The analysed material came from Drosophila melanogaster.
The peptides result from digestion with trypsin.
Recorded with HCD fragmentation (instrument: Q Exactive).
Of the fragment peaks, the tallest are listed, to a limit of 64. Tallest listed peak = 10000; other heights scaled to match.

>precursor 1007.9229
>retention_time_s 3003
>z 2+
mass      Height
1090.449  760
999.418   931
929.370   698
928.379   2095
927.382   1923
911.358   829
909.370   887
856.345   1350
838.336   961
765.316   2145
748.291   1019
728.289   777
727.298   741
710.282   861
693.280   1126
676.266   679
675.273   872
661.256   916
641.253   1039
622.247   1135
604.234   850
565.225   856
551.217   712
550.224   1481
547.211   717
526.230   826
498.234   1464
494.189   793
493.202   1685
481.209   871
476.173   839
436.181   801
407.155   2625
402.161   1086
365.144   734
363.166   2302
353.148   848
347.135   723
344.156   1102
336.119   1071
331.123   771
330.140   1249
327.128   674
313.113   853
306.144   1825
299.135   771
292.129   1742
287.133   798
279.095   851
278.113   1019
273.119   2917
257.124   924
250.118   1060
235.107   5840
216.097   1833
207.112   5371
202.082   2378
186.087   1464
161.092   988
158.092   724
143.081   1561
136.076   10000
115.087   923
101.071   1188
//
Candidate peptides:
1. AYAGYDSQAYSQNYSNAAA [near certain]
Formula: C87H119N23O33; Calculated mass: 2013.8341 Da; Cleavages seen: 10 of 18; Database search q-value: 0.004; Measured neutral mass: 2013.831 Da; Order taken from the database: A1-Y2, S11-A17
Interpreted peaks: immonium Y 136.076 | b2 235.107 | a2 207.112 | int(SNA) 273.119 | int(AGYD) 407.155 | int(SN) 202.082 | b4 363.166 | b9+i 928.379 | b9 927.382 | int(SQ) 216.097 | b3 306.144 | int(YAG) 292.129 | int(YSQN) 493.202 | y2-H2O 143.081 | int(NA) 186.087 | a5 498.234 | b8 856.345 | int(SQN) 330.140 | immonium Q 101.071 | y7-NH3 693.280 | int(SNAA) 344.156 | int(DSQA) 402.161 | int(GYD) 336.119 | int(NY-CO) 250.118 | b6 641.253 | int(NY) 278.113 | y2 161.092 | b8-H2O 838.336 | prec-NH3^2 999.418 | int(NAA) 257.124 | b9-H2O 909.370 | b7-H2O 710.282 | int(DSQ-H2O) 313.113 | int(YD) 279.095 | b5 526.230 | int(YSNA) 436.181 | int(SQA) 287.133 | int(YDSQ) 494.189 | b7 728.289 | int(DSQ) 331.123 | b10 1090.449 | int(NYS) 365.144 | int(NA-CO) 158.092 | int(NYS-H2O) 347.135